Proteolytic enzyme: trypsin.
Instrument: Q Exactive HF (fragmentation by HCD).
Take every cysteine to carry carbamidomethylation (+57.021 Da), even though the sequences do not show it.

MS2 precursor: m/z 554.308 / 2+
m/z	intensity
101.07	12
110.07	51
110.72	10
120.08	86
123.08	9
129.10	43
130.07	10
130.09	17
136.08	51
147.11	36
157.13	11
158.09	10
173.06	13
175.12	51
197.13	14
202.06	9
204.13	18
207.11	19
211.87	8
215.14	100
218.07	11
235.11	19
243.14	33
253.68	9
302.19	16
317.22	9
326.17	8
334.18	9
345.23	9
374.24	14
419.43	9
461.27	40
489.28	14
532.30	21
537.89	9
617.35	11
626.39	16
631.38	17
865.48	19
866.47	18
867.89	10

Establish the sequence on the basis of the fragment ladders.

The neutral mass of the precursor (m/z 554.308, 2+) is 1106.601 Da.

The y-ion series, read from the C-terminus, with a start of 19.018 (water plus a proton):
y1 147.11: +128.09 = K
y2 204.13: +57.02 = G
y3 317.22: +113.09 = L/I
y4 374.24: +57.02 = G
y5 461.27: +87.03 = S
y6 532.30: +71.03 = A
y7 631.38: +99.08 = V
y9 865.48: +234.10 = tentatively A + Y, or F + S, or H + P, order unknown
From the last y ion up to MH+: 242.13 = tentatively E + L/I, or K + N, order unknown

Result: [gap 242.13][gap 234.10]VASGLGK, incomplete where a mass is shown. Any L could be I.

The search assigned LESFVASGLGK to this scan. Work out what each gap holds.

242.13: LE, 242.127 by calculation
234.10: SF, 234.100 by calculation
The peptide's calculated mass is 1106.597 Da.

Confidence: near certain, 99%
Peaks accounted for: Imm-F at 120.08; y1-H2O at 129.10; y1-NH3 at 130.09; y1 at 147.11; y2 at 204.13; internal SF-CO at 207.11; a2 at 215.14; internal SF at 235.11; b2 at 243.14; y3 at 317.22; y4 at 374.24; y5 at 461.27; y6 at 532.30; y7 at 631.38; y9 at 865.48